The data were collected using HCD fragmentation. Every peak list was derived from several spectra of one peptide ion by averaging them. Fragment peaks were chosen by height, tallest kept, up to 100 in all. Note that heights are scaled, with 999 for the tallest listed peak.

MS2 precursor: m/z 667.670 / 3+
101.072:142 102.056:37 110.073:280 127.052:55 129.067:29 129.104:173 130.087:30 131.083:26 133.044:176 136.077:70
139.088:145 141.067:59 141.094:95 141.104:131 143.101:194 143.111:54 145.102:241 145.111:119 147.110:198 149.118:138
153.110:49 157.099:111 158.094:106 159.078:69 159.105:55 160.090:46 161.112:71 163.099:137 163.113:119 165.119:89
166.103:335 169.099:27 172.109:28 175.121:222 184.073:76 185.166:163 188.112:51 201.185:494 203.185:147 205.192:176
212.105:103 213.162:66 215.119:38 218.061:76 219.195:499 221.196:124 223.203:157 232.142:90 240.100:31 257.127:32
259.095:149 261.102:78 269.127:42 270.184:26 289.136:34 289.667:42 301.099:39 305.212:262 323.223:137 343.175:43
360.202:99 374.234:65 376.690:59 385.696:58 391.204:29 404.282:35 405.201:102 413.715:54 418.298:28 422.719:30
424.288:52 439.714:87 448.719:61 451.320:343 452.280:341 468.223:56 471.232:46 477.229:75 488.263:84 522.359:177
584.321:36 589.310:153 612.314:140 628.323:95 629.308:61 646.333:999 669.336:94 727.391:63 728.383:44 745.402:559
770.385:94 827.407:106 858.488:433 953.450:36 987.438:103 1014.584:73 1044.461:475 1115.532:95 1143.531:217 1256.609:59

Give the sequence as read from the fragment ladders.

The precursor at m/z 667.670 with charge 3+ has a neutral mass of 1999.988 Da.

y series, read from the C-terminus, starting from water plus a proton (19.018):
y1 175.121: +156.103 = R
y2 232.142: +57.021 = G
y3 360.202: +128.060 = Q
y4 488.263: +128.061 = Q
y5 589.310: +101.047 = T
y6 646.333: +57.023 = G
y7 745.402: +99.069 = V
y8 858.488: +113.086 = L/I
y? 1014.584: +156.096 = possibly R, or G + V
Whole peptide (MH+) minus the last y ion: 986.41 = a gap of unknown composition

The b ions, taken from the N-terminus, build up from a proton (1.007):
b1 452.280: +451.273 = F with the terminal +304.21
b? 612.314: +160.034 = possibly C + G
b? 669.336: +57.022 = G
b? 770.385: +101.049 = T
b? 827.407: +57.022 = G
b? 987.438: +160.031 = possibly C + G
b? 1044.461: +57.023 = G
b? 1143.531: +99.070 = V
b? 1256.609: +113.078 = L/I

The steps fix (itraq8)-F[160.034]GTG[160.031]GVLVGTQQGR, where a mass stands for residues that they leave open. L is written for L/I.

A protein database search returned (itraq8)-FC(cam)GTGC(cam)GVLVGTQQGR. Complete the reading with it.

C(cam) weighs 160.031, for the gap of 160.034.
C(cam) weighs 160.031, for the gap of 160.031.
The whole peptide comes to 1999.987 Da, against 1999.988 measured.

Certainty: 0.99
Peak annotations:
immonium Q	101.072
immonium C(cam)	133.044
y1-17	158.094
y1	175.121
y2-17	215.119
y2	232.142
int GVL	270.184
tag ion	305.212
y3-17	343.175
y3	360.202
a1	424.288
b1	452.280
y4-17	471.232
y4	488.263
a2	584.321
y5	589.310
b2	612.314
y6-18	628.323
y6-17	629.308
y6	646.333
b3	669.336
y7-18	727.391
y7-17	728.383
y7	745.402
b4	770.385
b5	827.407
y8	858.488
b6	987.438
y10	1014.584
b7	1044.461
a8	1115.532
b8	1143.531
b9	1256.609